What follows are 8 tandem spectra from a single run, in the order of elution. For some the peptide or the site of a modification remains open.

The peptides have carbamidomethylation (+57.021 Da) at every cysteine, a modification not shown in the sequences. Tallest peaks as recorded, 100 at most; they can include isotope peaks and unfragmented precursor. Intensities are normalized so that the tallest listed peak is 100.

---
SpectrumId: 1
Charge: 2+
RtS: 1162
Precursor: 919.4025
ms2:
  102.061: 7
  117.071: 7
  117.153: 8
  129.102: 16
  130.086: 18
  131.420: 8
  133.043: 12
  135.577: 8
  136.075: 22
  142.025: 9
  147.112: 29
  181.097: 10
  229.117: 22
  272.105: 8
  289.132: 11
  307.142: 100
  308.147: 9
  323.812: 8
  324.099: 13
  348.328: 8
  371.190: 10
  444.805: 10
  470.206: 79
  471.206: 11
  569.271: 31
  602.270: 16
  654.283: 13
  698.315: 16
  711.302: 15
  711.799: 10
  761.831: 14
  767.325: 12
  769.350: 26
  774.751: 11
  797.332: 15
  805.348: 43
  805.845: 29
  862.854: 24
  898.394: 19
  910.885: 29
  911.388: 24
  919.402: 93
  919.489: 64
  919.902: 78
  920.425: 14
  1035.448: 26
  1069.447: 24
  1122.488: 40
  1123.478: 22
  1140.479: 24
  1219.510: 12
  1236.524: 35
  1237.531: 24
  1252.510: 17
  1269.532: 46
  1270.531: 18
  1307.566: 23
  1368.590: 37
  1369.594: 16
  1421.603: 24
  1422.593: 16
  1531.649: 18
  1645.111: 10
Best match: LDSTNANSHEGE[+14.0157]VYCK (80%); alternatively anything else (20%)
Assigned peaks:
| m/z | ion |
|---|---|
| 307.142 | y2 |
| 919.402 | precursor^2 |
| 470.206 | y3 |
| 919.902 | precursor^2 iso1 |
| 1269.532 | b12 |
| 805.348 | y14^2 |
| 1122.488 | y9 |
| 1368.590 | b13 |
| 1236.524 | y10 |
| 569.271 | y4 |
| 910.885 | precursor-NH3^2 |
| 147.112 | y1 |
| 805.845 | y14^2 iso1 |
| 769.350 | y6 |
| 1035.448 | y8 |
| 862.854 | y15^2 |
| 1069.447 | b10 |
| 1237.531 | y10 iso1 |
| 911.388 | precursor-NH3^2 iso1 |
| 1421.603 | y12 |
| 1307.566 | y11 |
| 136.075 | imm. Y |
| 229.117 | b2 |
| 898.394 | y7 |
| 1531.649 | b14 |
| 130.086 | y1-NH3 |
| 1270.531 | b12 iso1 |
| 1252.510 | b12-NH3 |
| 698.315 | b7-H2O |
| 1369.594 | b13 iso1 |
| 602.270 | b6 |
| 129.102 | y1-H2O |
| 711.302 | y12^2 |
| 761.831 | y13^2 |
| 324.099 | int(YC) |
| 654.283 | y11^2 |
| 1219.510 | y10-NH3 |
| 133.043 | imm. C(cam) |
| 471.206 | y3 iso1 |
| 289.132 | y2-H2O |
| 711.799 | y12^2 iso1 |
| 308.147 | y2 iso1 |

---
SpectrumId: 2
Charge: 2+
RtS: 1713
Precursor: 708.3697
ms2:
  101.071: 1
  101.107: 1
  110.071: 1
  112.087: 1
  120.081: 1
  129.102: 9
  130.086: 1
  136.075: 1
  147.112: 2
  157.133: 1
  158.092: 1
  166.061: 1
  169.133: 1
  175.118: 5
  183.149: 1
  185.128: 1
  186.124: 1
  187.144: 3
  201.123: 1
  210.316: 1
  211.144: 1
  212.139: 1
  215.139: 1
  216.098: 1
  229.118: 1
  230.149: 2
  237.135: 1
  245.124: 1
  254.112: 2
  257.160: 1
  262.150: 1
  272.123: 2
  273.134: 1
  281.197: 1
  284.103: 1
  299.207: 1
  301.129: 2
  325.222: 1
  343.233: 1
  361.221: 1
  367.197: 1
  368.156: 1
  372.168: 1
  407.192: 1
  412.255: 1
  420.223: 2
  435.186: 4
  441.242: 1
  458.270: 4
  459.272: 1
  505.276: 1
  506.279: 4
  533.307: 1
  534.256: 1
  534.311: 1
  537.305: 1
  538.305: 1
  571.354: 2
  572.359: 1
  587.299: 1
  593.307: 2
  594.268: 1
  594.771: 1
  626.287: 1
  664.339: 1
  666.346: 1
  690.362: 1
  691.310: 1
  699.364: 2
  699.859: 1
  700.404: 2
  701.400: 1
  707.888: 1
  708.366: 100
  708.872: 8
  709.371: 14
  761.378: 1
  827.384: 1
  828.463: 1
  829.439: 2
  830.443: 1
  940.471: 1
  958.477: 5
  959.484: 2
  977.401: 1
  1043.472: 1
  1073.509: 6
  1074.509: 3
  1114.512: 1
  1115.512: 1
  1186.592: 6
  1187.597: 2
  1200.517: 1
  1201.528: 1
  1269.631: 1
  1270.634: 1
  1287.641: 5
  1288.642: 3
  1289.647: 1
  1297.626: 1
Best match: unidentified

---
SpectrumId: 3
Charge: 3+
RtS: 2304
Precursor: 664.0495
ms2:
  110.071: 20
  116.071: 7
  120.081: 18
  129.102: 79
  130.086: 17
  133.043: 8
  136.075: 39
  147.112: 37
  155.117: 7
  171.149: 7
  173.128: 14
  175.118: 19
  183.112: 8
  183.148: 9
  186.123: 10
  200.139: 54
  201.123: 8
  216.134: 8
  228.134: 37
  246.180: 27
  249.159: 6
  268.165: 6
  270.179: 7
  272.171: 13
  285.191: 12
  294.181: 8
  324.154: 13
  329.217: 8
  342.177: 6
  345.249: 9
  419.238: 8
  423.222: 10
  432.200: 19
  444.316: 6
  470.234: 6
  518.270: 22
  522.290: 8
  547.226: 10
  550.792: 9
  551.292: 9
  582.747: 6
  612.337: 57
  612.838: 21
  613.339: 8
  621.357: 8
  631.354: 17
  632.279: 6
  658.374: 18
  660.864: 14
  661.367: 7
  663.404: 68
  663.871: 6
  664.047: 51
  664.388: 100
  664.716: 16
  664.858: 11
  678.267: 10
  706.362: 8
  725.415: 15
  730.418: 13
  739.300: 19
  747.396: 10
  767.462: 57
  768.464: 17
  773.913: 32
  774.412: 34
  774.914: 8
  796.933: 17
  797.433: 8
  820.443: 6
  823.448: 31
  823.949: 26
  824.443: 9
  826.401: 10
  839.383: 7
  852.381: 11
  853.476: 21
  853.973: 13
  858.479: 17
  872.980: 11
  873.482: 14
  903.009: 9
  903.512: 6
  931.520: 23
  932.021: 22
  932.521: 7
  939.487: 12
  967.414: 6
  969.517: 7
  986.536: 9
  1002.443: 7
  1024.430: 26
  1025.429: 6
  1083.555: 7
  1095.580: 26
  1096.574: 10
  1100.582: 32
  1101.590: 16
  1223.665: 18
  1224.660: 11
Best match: KGILVARPD[+14.0157]SGDPPEVVVK (55%); alternatively KGILVAR[+14.0157]PDSGDPPEVVVK (25%); alternatively KGILVARPDSGD[+14.0157]PPEVVVK (5%); alternatively anything else (15%)
The fragments leave the site open.
Assigned peaks, assuming the first:
| m/z | ion |
|---|---|
| 129.102 | y1-H2O |
| 612.337 | b12^2 |
| 767.462 | y7 |
| 664.047 | precursor^3 |
| 147.112 | y1 |
| 774.412 | b15^2 iso1 |
| 773.913 | b15^2 |
| 823.448 | b16^2 |
| 246.180 | y2 |
| 823.949 | b16^2 iso1 |
| 931.520 | y18^2 |
| 932.021 | y18^2 iso1 |
| 612.838 | b12^2 iso1 |
| 1223.665 | b12 |
| 658.374 | precursor-NH3^3 |
| 130.086 | y1-NH3 |
| 768.464 | y7 iso1 |
| 873.482 | b17^2 iso1 |
| 660.864 | b13^2 |
| 173.128 | y3^2 |
| 324.154 | int(PPE) |
| 872.980 | b17^2 |
| 1224.660 | b12 iso1 |
| 423.222 | int(PPEV) |
| 186.123 | b2 |
| 345.249 | y3 |
| 824.443 | b16^2 iso2 |
| 903.009 | y17^2 |
| 613.339 | b12^2 iso2 |
| 621.357 | int(PPEVVV) |
| 774.914 | b15^2 iso2 |
| 522.290 | int(PPEVV) |
| 661.367 | b13^2 iso1 |
| 932.521 | y18^2 iso2 |
| 903.512 | y17^2 iso1 |
| 470.234 | int(RPD[+14.0157]S) |
| 444.316 | y4 |

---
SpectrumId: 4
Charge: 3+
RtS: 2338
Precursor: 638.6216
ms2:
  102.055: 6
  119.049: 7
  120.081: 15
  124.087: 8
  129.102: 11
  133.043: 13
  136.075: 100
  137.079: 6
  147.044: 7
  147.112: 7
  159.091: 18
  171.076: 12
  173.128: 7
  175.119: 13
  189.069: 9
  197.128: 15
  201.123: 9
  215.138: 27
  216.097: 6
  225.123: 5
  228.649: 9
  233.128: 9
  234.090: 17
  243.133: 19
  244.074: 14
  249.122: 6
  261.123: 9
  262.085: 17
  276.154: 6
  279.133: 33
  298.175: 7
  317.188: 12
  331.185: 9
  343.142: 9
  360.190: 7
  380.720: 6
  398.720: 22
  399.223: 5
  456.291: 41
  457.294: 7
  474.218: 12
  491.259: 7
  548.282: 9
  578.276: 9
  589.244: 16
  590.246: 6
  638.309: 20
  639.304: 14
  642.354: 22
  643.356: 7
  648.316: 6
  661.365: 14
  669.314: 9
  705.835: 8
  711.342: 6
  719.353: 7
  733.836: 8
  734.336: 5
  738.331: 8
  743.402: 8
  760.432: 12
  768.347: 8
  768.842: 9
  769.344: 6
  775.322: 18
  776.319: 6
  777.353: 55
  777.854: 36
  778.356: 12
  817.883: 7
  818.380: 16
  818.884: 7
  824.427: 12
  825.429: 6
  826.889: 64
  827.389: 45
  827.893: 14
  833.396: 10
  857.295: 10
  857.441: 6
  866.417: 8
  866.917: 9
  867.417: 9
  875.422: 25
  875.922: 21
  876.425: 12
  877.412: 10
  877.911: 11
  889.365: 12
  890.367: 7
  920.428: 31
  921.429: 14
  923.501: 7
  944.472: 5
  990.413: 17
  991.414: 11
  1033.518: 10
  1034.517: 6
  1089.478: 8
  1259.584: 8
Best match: CTVSEEELSNTGEPIAR with a sodium ion in place of a proton (+21.982 Da) (unlocalised) (90%)
Assigned peaks:
| m/z | ion |
|---|---|
| 826.889 | y15^2 |
| 777.353 | y14^2 |
| 827.389 | y15^2 iso1 |
| 456.291 | y4 |
| 777.854 | y14^2 iso1 |
| 642.354 | y6 |
| 262.085 | b2 |
| 234.090 | a2 |
| 818.380 | y15-NH3^2 |
| 244.074 | b2-H2O |
| 827.893 | y15^2 iso2 |
| 175.119 | y1 |
| 133.043 | a1 |
| 778.356 | y14^2 iso2 |
| 877.911 | y16^2 iso1 |
| 857.295 | b7 |
| 877.412 | y16^2 |
| 768.842 | y14-NH3^2 |
| 228.649 | y4^2 |
| 343.142 | b3-H2O |
| 669.314 | y12^2 |
| 743.402 | y7 |
| 768.347 | y14-H2O^2 |
| 733.836 | y13^2 |
| 817.883 | y15-H2O^2 |
| 818.884 | y15-NH3^2 iso1 |
| 457.294 | y4 iso1 |
| 643.356 | y6 iso1 |
| 769.344 | y14-NH3^2 iso1 |
| 102.055 | imm. E |
| 857.441 | y8 |
| 944.472 | y9 |
| 734.336 | y13^2 iso1 |

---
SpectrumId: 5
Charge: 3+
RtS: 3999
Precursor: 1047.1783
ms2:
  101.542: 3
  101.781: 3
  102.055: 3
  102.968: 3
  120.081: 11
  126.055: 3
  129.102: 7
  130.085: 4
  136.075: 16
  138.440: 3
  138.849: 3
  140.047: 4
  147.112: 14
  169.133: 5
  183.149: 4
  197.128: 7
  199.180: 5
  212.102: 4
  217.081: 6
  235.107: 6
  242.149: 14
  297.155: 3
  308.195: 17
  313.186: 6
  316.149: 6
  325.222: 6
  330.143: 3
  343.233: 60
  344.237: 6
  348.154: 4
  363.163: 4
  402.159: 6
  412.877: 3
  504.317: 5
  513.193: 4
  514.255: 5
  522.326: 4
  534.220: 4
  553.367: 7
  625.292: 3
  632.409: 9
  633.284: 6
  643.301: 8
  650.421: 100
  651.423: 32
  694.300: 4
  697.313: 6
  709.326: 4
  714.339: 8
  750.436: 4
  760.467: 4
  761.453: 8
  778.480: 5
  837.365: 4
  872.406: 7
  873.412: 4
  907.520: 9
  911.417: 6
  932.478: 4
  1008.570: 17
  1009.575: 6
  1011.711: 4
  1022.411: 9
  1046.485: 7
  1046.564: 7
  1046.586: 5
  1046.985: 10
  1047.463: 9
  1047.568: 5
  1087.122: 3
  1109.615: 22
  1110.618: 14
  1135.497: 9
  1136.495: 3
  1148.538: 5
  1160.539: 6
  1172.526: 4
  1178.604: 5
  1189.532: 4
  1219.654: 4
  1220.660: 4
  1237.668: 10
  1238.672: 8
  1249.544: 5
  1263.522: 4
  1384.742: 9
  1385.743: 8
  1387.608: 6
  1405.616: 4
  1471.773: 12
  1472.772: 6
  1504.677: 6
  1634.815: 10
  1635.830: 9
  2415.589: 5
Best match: IQASNEAGTGPYSEVYSFQTTEQPPLPVK at M+1 (99%)
Assigned peaks:
| m/z | ion |
|---|---|
| 650.421 | y6 |
| 343.233 | y3 |
| 651.423 | y6 iso1 |
| 1109.615 | y10 |
| 308.195 | int(PPL) |
| 1008.570 | y9 |
| 136.075 | imm. Y |
| 1110.618 | y10 iso1 |
| 147.112 | y1 |
| 242.149 | b2 |
| 1471.773 | y13 |
| 120.081 | imm. F |
| 1237.668 | y11 |
| 1384.742 | y12 |
| 907.520 | y8 |
| 761.453 | y7-NH3 |
| 1238.672 | y11 iso1 |
| 714.339 | b7 |
| 1385.743 | y12 iso1 |
| 643.301 | b6 |
| 872.406 | b9 |
| 553.367 | y5 |
| 129.102 | y1-H2O |
| 197.128 | int(PV) |
| 1472.772 | y13 iso1 |
| 344.237 | y3 iso1 |
| 1504.677 | b15 |
| 402.159 | int(ASNE) |
| 1009.575 | y9 iso1 |
| 313.186 | b3 |
| 697.313 | b7-NH3 |
| 217.081 | int(SE) |
| 316.149 | int(SEV) |
| 325.222 | y3-H2O |
| 911.417 | b10-H2O |
| 1387.608 | b14-H2O |
| 235.107 | int(SF) |
| 169.133 | int(PV-CO) |
| 504.317 | int(PPLPV) |
| 514.255 | b5 |
| 778.480 | y7 |
| 1189.532 | b12 |
| 1172.526 | b12-NH3 |
| 130.085 | y1-NH3 |
| 1405.616 | b14 |
| 363.163 | int(SFQ) |
| 873.412 | b9 iso1 |
| 1220.660 | y11-NH3 |
| 348.154 | int(PYS) |
| 1219.654 | y11-H2O |
| 330.143 | int(PYS-H2O) |
| 625.292 | b6-H2O |
| 102.055 | imm. E |

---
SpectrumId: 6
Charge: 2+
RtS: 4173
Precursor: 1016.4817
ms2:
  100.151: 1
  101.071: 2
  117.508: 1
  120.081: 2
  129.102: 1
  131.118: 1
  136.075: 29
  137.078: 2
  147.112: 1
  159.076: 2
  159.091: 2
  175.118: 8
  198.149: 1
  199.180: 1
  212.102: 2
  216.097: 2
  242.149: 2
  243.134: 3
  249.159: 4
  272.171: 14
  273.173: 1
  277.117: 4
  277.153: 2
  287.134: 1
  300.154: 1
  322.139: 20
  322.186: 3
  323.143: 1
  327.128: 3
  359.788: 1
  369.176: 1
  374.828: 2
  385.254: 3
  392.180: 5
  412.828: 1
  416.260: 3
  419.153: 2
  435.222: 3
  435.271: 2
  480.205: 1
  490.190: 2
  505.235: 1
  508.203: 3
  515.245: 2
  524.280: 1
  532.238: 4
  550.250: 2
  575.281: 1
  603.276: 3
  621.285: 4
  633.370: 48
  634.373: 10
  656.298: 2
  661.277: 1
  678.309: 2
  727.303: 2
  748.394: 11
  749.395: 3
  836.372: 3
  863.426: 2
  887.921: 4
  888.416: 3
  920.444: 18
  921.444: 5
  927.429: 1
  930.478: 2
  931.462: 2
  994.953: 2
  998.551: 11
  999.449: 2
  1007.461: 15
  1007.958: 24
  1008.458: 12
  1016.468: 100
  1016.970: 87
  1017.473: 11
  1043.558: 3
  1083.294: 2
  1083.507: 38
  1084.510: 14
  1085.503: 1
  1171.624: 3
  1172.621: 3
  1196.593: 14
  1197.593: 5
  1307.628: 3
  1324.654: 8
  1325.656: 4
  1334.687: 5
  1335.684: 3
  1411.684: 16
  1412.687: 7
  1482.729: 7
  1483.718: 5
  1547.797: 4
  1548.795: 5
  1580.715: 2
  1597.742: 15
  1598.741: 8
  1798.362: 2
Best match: not identified

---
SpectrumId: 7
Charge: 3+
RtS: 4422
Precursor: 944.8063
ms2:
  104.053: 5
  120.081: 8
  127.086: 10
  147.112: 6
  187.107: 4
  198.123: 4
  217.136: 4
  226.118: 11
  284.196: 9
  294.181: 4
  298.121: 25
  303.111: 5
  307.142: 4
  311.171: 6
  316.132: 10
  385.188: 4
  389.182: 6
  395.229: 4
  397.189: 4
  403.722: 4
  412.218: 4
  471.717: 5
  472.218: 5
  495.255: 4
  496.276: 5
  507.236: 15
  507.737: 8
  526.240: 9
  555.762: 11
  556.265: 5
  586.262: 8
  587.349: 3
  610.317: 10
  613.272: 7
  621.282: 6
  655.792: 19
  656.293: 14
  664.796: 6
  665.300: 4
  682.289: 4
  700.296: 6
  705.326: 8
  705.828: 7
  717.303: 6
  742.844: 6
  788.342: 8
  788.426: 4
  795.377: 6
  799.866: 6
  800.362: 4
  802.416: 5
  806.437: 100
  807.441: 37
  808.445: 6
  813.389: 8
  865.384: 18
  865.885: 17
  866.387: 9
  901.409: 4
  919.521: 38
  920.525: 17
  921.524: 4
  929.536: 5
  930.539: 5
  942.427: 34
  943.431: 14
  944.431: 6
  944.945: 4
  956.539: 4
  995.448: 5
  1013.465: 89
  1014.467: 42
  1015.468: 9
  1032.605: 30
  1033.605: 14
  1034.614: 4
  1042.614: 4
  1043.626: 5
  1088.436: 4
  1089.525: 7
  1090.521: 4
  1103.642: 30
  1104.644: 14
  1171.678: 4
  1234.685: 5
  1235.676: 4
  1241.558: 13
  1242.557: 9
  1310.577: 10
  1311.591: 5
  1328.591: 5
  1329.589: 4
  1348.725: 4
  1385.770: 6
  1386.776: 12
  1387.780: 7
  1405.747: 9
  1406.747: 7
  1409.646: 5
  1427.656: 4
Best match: none found

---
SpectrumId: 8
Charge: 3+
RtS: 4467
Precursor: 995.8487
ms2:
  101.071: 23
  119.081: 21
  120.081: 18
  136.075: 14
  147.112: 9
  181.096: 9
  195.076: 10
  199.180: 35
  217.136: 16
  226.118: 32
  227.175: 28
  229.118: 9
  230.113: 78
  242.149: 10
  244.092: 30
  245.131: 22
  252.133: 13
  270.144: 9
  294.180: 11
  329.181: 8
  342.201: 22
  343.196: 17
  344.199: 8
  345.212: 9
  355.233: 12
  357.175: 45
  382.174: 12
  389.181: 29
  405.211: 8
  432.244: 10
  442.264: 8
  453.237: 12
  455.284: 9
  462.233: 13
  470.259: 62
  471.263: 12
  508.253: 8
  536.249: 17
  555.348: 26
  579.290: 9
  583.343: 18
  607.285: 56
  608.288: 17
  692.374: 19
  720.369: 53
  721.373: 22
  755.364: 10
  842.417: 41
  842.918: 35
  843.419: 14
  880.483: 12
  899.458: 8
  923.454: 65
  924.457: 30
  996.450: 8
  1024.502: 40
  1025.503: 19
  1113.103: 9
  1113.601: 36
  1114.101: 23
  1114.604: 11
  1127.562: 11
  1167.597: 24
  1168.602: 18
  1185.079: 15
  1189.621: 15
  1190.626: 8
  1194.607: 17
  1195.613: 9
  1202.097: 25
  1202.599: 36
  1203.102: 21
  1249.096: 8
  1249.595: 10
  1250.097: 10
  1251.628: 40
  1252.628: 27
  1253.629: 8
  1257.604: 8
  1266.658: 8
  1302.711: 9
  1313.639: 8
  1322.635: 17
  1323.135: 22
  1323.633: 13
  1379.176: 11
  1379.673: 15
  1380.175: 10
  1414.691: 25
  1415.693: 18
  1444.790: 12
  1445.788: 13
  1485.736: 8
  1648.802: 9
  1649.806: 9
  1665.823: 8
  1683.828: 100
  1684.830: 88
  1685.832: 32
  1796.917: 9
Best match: no peptide assigned

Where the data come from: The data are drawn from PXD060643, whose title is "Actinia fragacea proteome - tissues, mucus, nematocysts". The biological source of the sample is Actinia fragacea. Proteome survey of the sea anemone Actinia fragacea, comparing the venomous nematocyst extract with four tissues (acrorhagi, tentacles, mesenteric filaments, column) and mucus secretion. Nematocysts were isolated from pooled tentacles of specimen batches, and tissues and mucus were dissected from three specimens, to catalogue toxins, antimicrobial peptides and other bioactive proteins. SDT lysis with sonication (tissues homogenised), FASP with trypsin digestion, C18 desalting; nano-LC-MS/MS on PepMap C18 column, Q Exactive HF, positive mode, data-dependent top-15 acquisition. Experimental condition: material: nematocysts; extract: SDT buffer protein extract, trypsin digest. enzyme=trypsin. MS instrument: Q Exactive HF.